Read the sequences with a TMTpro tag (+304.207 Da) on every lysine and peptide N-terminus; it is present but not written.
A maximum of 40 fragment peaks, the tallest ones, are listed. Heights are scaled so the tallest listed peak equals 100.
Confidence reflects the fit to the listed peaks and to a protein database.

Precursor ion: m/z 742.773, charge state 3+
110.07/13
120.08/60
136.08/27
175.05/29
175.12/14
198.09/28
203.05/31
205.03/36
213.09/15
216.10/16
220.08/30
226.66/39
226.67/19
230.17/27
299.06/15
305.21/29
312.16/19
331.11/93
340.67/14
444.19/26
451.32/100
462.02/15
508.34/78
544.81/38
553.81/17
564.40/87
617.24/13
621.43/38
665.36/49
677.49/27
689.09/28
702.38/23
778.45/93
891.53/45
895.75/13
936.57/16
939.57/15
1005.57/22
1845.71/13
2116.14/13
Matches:
  AMGTLLNTAISEVIGK (secure)
Modified residues: only the fixed ones
Formula: C86[13C]14H174N20[15N]4O29S
Intensity explained: 36%
Backbone bonds with an ion: 8 of 15
Source protein: Centromere/kinetochore protein zw10 homolog (ZW10, O43264)
Residues: 652-667
Species: Homo sapiens
Ions assigned: {"305.21": "whole tag", "451.32": "y1", "508.34": "y2", "621.43": "y3", "665.36": "b4", "778.45": "b5", "891.53": "b6", "936.57": "y6", "1005.57": "b7"}

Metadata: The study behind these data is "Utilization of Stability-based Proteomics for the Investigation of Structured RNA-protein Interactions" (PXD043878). The sample was sourced from Homo sapiens. Sample details: strain: LNCaP; material: nuclear lysate. Enzymatic digestion was performed using trypsin. Instrument = Orbitrap Exploris 480; fragmentation = HCD.